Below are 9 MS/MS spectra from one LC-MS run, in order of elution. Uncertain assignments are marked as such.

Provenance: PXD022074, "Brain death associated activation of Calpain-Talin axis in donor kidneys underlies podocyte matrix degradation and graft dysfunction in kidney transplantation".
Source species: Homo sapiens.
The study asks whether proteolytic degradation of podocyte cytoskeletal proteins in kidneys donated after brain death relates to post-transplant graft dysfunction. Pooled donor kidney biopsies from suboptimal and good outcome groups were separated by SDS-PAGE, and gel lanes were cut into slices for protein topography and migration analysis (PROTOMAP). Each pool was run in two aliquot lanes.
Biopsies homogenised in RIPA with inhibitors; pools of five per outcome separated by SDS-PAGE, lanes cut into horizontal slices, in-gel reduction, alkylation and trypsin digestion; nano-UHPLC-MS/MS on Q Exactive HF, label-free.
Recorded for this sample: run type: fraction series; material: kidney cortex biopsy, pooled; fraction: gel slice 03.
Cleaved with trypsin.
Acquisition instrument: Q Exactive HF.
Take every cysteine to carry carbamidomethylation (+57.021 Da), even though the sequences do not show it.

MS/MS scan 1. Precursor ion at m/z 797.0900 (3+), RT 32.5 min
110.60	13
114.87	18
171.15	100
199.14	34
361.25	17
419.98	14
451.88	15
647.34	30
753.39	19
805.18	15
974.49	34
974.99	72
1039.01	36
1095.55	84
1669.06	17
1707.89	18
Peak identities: 647.34 y7 | 974.49 y18^2 | 1039.01 y19^2 | 1095.55 y20^2 | 199.14 b2 | 171.15 a2 | 974.99 y18^2 M+1
Candidate: VVIESLQDRQKQESTVGGGTTR at M+1
Posterior probability: 0.60
Next best: n/a

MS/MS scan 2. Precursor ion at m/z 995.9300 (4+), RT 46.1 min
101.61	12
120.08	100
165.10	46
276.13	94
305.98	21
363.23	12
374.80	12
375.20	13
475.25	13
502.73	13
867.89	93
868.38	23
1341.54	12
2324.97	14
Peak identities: 475.25 y4 | 867.89 y15^2 | 1341.54 y25^2 | 276.13 b2 | 375.20 b3 | 2324.97 b22-H2O | 120.08 imm. F
Candidate: FQVSVIN[Deamidated]ENHESSAAADDNTDPPHYEETSFGDEAQK at M+1
Posterior probability: 0.15
Next best: FQVSVINEN[Deamidated]HESSAAADDNTDPPHYEETSFGDEAQK at M+1 [0.15]; FQVSVINENHESSAAADDN[Deamidated]TDPPHYEETSFGDEAQK at M+1 [0.10]; FQVSVINENHESSAAADDNTDPPHYEETSFGDEAQK at M+2 [0.10]
Deamidation and a 13C precursor both add about 1 Da.

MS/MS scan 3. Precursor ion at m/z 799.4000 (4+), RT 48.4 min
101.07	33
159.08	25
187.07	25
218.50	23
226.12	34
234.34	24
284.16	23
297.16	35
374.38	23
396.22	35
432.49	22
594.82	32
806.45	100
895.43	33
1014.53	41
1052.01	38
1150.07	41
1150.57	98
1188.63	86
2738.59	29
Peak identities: 806.45 y6 | 1188.63 y10 | 594.82 y10^2 | 1052.01 y19^2 | 1150.07 y21^2 | 187.07 b2 | 895.43 b9 | 159.08 a2 | 226.12 internal QP | 297.16 internal PQA | 396.22 internal PQAV | 101.07 imm. Q | 1150.57 y21^2 M+1
Candidate: DAQGQPQAVPVAGDENEVTVPGLDPDRKYK at M+1
Posterior probability: 0.60
Next best: n/a

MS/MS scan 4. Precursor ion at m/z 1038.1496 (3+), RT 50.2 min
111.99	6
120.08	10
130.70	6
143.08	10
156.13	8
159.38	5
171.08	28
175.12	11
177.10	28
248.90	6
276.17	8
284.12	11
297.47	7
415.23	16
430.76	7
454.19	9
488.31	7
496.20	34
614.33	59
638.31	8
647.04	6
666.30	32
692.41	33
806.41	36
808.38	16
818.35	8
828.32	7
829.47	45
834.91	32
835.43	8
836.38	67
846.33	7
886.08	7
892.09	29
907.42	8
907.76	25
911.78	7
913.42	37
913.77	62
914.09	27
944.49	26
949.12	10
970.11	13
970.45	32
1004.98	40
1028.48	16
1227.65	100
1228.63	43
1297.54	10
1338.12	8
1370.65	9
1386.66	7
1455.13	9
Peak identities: 175.12 y1 | 276.17 y2 | 488.31 y4 | 692.41 y6 | 829.47 y7 | 415.23 y7^2 | 944.49 y8 | 1227.65 y11 | 614.33 y11^2 | 806.41 y15^2 | 834.91 y16^2 | 1297.54 b14 | 1028.48 y20-NH3^2 | 177.10 a2 | 284.12 internal P[Oxidation]GP[Oxidation] | 454.19 internal P[Oxidation]GP[Oxidation]P[Oxidation]G | 496.20 internal P[Oxidation]P[Oxidation]GPD | 120.08 imm. F
Candidate: GFP[Oxidation]GP[Oxidation]P[Oxidation]GPDGLP[Oxidation]GSM[Oxidation]GP[Oxidation]P[Oxidation]GTPSVDHGFLVTR
Posterior probability: 0.15
Next best: GFP[Oxidation]GPP[Oxidation]GP[Oxidation]DGLP[Oxidation]GSM[Oxidation]GP[Oxidation]P[Oxidation]GTPSVDHGFLVTR [0.15]; GFP[Oxidation]GP[Oxidation]P[Oxidation]GP[Oxidation]DGLP[Oxidation]GSMGP[Oxidation]P[Oxidation]GTPSVDHGFLVTR [0.05]
The site of the modification is ambiguous.

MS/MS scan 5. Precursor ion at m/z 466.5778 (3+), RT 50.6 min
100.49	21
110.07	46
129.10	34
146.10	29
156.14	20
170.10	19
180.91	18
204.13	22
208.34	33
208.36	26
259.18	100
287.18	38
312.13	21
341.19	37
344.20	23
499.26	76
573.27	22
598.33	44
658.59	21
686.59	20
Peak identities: 204.13 y2 | 341.19 y3 | 499.26 y5 | 598.33 y6 | 287.18 b2 | 344.20 b3 | 573.27 b5 | 129.10 y1-H2O | 259.18 a2 | 110.07 imm. H
Candidate: [Delta:H(2)C(2)]-IFGNDNIVGTHGK
Posterior probability: 0.85
Next best: n/a
Calculated monoisotopic mass: 1396.7099 Da
Protein: Cubilin (CUBN, O60494)

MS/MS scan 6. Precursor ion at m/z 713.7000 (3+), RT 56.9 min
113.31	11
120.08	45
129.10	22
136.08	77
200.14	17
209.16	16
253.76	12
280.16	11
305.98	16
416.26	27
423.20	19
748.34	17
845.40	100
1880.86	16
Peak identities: 416.26 y4 | 748.34 y7 | 845.40 y8 | 423.20 y8^2 | 200.14 a2 | 120.08 imm. F | 136.08 imm. Y
Candidate: QVSDLKQLFAYPGCDAGIR at M+1
Posterior probability: 0.60
Next best: n/a

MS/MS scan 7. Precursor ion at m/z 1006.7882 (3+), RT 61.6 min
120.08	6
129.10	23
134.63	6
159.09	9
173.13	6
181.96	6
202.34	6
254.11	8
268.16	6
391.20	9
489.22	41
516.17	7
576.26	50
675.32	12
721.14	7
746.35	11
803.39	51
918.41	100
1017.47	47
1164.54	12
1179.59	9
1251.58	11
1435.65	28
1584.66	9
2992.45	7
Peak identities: 489.22 y4 | 576.26 y5 | 675.32 y6 | 746.35 y7 | 803.39 y8 | 918.41 y9 | 1017.47 y10 | 1164.54 y11 | 1251.58 y12 | 1435.65 y14 | 173.13 a2 | 391.20 internal KFD | 120.08 imm. F | 159.09 imm. W
Candidate: SLKFDGMWIDM[Oxidation]NEPSSFVN[Deamidated]GAVSPGCR
Posterior probability: 0.45
Next best: SLKFDGM[Oxidation]WIDMNEPSSFVN[Deamidated]GAVSPGCR [0.45]
The site of the modification is ambiguous.
Protein: Maltase-glucoamylase (MGAM, O43451)

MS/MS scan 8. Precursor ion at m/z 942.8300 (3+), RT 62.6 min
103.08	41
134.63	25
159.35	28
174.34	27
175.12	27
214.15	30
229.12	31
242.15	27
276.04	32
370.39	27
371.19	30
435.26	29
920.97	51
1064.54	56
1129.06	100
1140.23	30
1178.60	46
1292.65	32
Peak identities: 175.12 y1 | 920.97 y16^2 | 1064.54 y19^2 | 1129.06 y20^2 | 1178.60 y21^2 | 1292.65 y23^2 | 242.15 b2 | 371.19 b3 | 214.15 a2 | 229.12 internal EV
Candidate: QLEVVESSIPSVGLVEENEDRLIDR at M+1
Posterior probability: 0.90
Next best: n/a
Molecular formula: C120H201N33O45
Calculated monoisotopic mass: 2824.4454 Da
Protein: Nesprin-1 (SYNE1, Q8NF91)

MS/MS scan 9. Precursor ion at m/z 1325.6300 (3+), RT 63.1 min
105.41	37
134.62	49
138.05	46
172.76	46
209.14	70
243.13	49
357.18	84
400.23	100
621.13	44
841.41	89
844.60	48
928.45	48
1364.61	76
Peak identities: 400.23 y4 | 841.41 y8 | 928.45 y9 | 1364.61 y13 | 243.13 b2 | 357.18 b3
Candidate: IENVATSIFVTHQEPTPEGDGSWISDSFSPESQPGAR at M+2
Posterior probability: 0.55
Next best: n/a